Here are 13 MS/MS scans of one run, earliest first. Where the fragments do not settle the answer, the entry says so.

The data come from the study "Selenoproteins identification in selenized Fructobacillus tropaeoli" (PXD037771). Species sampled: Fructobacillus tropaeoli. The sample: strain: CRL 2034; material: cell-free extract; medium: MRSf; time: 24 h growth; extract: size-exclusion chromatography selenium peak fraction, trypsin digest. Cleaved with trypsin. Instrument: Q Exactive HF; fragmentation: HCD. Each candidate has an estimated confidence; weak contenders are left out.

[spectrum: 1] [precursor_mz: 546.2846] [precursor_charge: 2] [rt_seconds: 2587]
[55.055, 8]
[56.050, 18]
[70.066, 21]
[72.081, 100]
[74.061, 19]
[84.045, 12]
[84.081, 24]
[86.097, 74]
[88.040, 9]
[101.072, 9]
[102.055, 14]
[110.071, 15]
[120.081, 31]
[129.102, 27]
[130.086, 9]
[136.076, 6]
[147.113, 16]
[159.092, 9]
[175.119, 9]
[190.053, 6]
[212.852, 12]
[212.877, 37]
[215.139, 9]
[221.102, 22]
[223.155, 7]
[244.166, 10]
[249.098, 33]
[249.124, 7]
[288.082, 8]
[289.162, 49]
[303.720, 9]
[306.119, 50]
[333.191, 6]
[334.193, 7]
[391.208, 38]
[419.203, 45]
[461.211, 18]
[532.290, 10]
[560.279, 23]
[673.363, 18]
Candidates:
* (-17.03)-QHGLIVGDNR	near certain
Calculated mass: 1090.5520 Da | Precursor neutral mass: 1090.555 Da
Fragment annotation:
V immonium	72.081
a1	84.045
L/I immonium	86.097
D immonium	88.040
Q immonium	101.072
H immonium	110.071
y1	175.119
a2	221.102
b2	249.098
y2	289.162
b3	306.119
a4	391.208
b4	419.203
y4	461.211
b5	532.290
y5	560.279
y6	673.363

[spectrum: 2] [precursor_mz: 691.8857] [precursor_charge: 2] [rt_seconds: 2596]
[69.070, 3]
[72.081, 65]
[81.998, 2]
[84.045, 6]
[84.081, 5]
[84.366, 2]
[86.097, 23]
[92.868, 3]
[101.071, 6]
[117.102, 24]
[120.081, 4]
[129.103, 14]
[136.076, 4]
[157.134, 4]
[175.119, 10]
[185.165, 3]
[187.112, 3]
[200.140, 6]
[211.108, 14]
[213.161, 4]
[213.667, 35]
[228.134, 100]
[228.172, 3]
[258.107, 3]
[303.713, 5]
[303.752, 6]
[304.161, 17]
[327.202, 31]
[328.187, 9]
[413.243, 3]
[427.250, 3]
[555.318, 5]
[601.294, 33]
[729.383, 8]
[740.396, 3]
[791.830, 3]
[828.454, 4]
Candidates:
* VQVLDVKPAEER	near certain
Calculated mass: 1381.7565 Da | Precursor neutral mass: 1381.757 Da
Fragment annotation:
V immonium	72.081
E-H2O immonium	84.045
K-NH3 immonium	84.081
L/I immonium	86.097
Q immonium	101.071
y1	175.119
int. VL-CO	185.165
a2	200.140
b2-NH3	211.108
int. VL	213.161
b2	228.134
int. VK	228.172
y2	304.161
b3	327.202
int. VLD	328.187
b5	555.318
y5	601.294
y6	729.383
y7	828.454

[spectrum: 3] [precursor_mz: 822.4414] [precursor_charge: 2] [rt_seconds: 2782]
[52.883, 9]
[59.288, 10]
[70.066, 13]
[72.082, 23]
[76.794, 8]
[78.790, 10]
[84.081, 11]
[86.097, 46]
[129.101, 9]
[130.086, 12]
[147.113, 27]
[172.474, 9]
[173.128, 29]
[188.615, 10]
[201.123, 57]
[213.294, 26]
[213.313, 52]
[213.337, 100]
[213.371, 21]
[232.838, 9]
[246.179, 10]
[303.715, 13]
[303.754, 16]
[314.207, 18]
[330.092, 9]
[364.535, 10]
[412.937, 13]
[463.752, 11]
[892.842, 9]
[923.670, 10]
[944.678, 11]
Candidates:
* TVIAQGGIHYSGDVVK	very likely
Calculated mass: 1642.8679 Da | Precursor neutral mass: 1642.868 Da
Fragment annotation:
V immonium	72.082
K-NH3 immonium	84.081
L/I immonium	86.097
y1-H2O	129.101
y1-NH3	130.086
y1	147.113
a2	173.128
b2	201.123
y2	246.179
b3	314.207

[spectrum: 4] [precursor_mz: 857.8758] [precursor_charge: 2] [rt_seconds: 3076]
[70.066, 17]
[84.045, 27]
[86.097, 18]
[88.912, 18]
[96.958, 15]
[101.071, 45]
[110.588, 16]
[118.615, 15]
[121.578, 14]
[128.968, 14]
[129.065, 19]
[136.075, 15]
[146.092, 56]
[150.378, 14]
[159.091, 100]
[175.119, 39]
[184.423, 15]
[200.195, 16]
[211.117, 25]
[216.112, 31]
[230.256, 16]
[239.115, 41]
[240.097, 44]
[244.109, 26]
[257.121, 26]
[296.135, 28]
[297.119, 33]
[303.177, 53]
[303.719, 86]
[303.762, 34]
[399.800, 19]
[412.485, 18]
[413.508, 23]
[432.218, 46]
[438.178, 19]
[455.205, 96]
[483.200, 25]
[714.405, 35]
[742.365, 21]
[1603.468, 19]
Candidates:
* QQGWYDDNLYEQR	very likely
Calculated mass: 1713.7383 Da | Source protein: Isoleucine--tRNA ligase (ileS, A0A3F3H804) | Precursor neutral mass: 1713.737 Da
Fragment annotation:
E-H2O immonium	84.045
L/I immonium	86.097
a1	101.071
Y immonium	136.075
W immonium	159.091
y1	175.119
int. GW-CO	216.112
b2-H2O	239.115
b2-NH3	240.097
int. GW	244.109
b2	257.121
b3-H2O	296.135
b3-NH3	297.119
y2	303.177
y3	432.218
b4-NH3	483.200

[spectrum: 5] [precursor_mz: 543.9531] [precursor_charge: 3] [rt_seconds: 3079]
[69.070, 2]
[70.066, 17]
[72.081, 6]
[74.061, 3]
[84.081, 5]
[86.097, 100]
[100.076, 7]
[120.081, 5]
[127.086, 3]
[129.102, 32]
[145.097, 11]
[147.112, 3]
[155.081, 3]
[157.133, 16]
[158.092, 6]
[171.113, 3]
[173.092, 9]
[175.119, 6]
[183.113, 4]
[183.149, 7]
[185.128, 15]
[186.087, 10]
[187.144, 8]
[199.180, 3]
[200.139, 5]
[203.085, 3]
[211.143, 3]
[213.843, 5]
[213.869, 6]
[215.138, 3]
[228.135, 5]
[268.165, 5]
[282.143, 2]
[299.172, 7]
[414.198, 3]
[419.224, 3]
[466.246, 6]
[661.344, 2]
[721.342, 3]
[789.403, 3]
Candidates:
* ATINALDPLSDKTDR	very likely
Calculated mass: 1628.8370 Da | Source protein: Exopolysaccharide export protein/domain GumC/Wzc1 (GumC) (R53137_KAKDMLNK_00104, A0ABN9YNG7) | Precursor neutral mass: 1628.837 Da
Fragment annotation:
P immonium	70.066
T immonium	74.061
K-NH3 immonium	84.081
L/I immonium	86.097
a2	145.097
b2-H2O	155.081
int. AL-CO	157.133
y1-NH3	158.092
b2	173.092
y1	175.119
int. PL-CO	183.149
int. AL	185.128
int. NA	186.087
int. TI-CO	187.144
int. IN-CO	200.139
int. PL	211.143
int. TI	215.138
int. IN	228.135
b3-H2O	268.165
int. INA	299.172
int. NALD	414.198
y8++	466.246
y6	721.342

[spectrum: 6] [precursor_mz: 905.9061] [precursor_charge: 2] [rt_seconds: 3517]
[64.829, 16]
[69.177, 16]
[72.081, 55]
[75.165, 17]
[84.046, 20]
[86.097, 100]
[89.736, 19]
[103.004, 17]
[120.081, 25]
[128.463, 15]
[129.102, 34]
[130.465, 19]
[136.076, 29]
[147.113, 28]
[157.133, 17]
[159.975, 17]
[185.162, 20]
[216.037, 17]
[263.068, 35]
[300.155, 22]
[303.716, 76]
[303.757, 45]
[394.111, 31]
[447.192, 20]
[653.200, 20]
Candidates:
* LADM(+15.99)MVQYGFEAYEK	toss-up
* LADMM(+15.99)VQYGFEAYEK	long shot
These differ only in where the modification sits.
Precursor neutral mass: 1809.798 Da
Fragment annotation (best match):
V immonium	72.081
E-H2O immonium	84.046
L/I immonium	86.097
F immonium	120.081
y1-H2O	129.102
Y immonium	136.076
y1	147.113
a2	157.133
int. DM(+15.99)	263.068
b3	300.155
int. DM(+15.99)M	394.111
b4	447.192

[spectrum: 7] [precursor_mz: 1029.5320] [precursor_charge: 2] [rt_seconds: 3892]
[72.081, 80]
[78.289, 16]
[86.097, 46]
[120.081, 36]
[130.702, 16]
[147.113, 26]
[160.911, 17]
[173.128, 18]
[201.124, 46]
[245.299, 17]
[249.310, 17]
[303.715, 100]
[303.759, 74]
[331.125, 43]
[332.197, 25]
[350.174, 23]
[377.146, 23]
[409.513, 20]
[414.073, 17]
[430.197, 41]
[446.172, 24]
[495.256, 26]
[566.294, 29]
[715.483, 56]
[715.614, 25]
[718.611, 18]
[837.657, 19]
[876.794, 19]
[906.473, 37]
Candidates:
* VTNDFSYVILPGSVAYNAK	very likely
Calculated mass: 2057.0470 Da | Source protein: Periplasmic component/surface antigen (NlpA) (R53137_KAKDMLNK_00008, A0ABN9YK81) | Precursor neutral mass: 2057.049 Da
Fragment annotation:
V immonium	72.081
L/I immonium	86.097
F immonium	120.081
y1	147.113
a2	173.128
b2	201.124
int. TND	331.125
y3	332.197
int. SYV	350.174
int. NDF	377.146
b4	430.197
y4	495.256
y5	566.294
y9	906.473

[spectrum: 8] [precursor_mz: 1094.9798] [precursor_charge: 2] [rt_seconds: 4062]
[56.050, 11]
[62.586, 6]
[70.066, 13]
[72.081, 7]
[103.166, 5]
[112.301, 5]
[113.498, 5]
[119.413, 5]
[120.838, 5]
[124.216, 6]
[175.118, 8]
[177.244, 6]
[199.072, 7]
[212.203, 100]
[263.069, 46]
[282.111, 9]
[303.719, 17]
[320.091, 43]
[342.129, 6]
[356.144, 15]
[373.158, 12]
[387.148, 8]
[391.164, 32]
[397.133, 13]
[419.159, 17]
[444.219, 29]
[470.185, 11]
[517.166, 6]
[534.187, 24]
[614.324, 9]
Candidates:
* M(+15.99)DGVDPEEYSAFAFGLGPDR	very likely
Calculated mass: 2187.9419 Da | Source protein: Phenylalanine--tRNA ligase alpha subunit (pheS, A0A3F3HGZ0) | Precursor neutral mass: 2187.945 Da
Fragment annotation:
P immonium	70.066
V immonium	72.081
y1	175.118
b2-CH4SO	199.072
b2	263.069
b3	320.091
int. DPE	342.129
int. PEE	356.144
int. DGVD	387.148
a4	391.164
b4	419.159
y4	444.219
b5-CH4SO	470.185
b5	534.187
y6	614.324

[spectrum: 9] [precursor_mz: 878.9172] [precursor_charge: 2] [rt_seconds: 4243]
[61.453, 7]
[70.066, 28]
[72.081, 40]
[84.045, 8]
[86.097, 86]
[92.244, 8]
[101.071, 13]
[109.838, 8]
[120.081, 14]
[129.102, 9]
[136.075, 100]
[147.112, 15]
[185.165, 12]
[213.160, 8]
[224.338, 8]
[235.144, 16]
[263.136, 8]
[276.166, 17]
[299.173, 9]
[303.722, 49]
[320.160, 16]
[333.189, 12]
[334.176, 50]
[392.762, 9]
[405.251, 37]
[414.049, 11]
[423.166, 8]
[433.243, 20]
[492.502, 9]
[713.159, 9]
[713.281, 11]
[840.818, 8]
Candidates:
* LGYVIEPGDMFSDWK	very likely
Calculated mass: 1755.8178 Da | Source protein: site-specific DNA-methyltransferase (adenine-specific) (R53137_KAKDMLNK_01137, A0ABN9YXN4) | Precursor neutral mass: 1755.820 Da
Fragment annotation:
P immonium	70.066
V immonium	72.081
E-H2O immonium	84.045
L/I immonium	86.097
F immonium	120.081
y1-H2O	129.102
Y immonium	136.075
y1	147.112
int. VI-CO	185.165
int. VI	213.160
int. GYV	320.160
y2	333.189
b3	334.176
a4	405.251
b4	433.243

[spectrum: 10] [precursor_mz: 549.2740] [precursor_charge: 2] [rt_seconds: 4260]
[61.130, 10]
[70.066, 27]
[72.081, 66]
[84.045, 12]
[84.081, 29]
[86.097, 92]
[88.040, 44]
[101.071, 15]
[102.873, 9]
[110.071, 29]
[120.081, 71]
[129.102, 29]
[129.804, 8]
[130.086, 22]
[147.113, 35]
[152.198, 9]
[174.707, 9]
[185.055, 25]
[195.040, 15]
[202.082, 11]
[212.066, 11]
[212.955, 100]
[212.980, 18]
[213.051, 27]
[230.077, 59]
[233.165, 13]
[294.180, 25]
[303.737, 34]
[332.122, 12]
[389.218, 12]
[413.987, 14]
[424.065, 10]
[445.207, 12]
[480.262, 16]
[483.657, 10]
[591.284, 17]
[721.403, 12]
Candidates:
* DNFLQWFK	near certain
Calculated mass: 1096.5342 Da | Precursor neutral mass: 1096.533 Da
Fragment annotation:
Q-NH3 immonium	84.045
K-NH3 immonium	84.081
L/I immonium	86.097
a1	88.040
Q immonium	101.071
F immonium	120.081
y1-H2O	129.102
y1-NH3	130.086
y1	147.113
a2	202.082
b2-H2O	212.066
b2-NH3	213.051
b2	230.077
y2	294.180
int. FLQ	389.218
y3	480.262
y5	721.403

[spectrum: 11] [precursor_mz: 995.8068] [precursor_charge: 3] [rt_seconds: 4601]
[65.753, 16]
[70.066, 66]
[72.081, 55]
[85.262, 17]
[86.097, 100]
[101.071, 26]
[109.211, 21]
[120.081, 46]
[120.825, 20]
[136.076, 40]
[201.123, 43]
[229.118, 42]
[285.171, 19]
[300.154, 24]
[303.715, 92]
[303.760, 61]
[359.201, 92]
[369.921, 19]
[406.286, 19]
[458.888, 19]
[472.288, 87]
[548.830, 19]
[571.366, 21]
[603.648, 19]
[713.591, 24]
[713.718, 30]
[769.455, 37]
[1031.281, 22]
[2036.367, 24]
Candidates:
* DLAQDTVEM(+15.99)VLNFDDTTYEPTVLPSR	toss-up
Precursor neutral mass: 2984.399 Da
Fragment annotation:
P immonium	70.066
V immonium	72.081
L/I immonium	86.097
Q immonium	101.071
F immonium	120.081
Y immonium	136.076
a2	201.123
b2	229.118
b3	300.154
y3	359.201
y4	472.288
y7	769.455

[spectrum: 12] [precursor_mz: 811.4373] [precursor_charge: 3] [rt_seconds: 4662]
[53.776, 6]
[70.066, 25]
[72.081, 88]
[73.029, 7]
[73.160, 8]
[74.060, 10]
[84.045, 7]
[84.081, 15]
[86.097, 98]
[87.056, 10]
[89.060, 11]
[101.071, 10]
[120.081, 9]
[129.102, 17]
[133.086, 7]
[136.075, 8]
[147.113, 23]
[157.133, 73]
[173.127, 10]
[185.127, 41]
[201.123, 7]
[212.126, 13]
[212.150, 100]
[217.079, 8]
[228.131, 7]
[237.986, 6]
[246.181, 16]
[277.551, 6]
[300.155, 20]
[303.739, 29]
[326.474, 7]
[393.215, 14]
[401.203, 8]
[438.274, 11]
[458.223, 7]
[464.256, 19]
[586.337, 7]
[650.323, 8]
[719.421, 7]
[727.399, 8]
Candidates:
* ALDTGVVALATVAASNSIQWAM(+15.99)VK	very likely
Calculated mass: 2431.2781 Da | Source protein: PTS_EIIC_2 domain (Does not regulate perfringolysin expression) (PfoR) (R53137_KAKDMLNK_01047, A0ABM9MWU8) | Precursor neutral mass: 2431.290 Da
Fragment annotation:
V immonium	72.081
y1++	74.060
Q-NH3 immonium	84.045
K-NH3 immonium	84.081
L/I immonium	86.097
N immonium	87.056
Q immonium	101.071
y1-H2O	129.102
y1	147.113
a2	157.133
int. TV-CO	173.127
b2	185.127
int. TV	201.123
int. DT	217.079
y2	246.181
b3	300.155
y3	393.215
b4	401.203
b5	458.223
y4	464.256
y5-CH4SO	586.337
y5	650.323
b8	727.399

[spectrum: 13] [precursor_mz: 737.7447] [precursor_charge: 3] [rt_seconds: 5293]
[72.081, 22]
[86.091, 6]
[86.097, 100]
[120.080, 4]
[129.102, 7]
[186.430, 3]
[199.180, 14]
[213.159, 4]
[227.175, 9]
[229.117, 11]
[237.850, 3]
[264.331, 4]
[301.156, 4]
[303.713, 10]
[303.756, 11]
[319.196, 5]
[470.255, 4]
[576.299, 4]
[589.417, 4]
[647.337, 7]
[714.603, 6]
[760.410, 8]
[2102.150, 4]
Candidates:
* IIAGDLDEIIDALVLAEQTAK	very likely
Calculated mass: 2210.2046 Da | Source protein: Peptide chain release factor 1 (prfA, A0A3F3HEV7) | Precursor neutral mass: 2210.212 Da
Fragment annotation:
V immonium	72.081
L/I immonium	86.097
y1-H2O	129.102
a2	199.180
int. LV	213.159
b2	227.175
int. DL	229.117
y3	319.196
b5	470.255
y5	576.299
y6	647.337
y7	760.410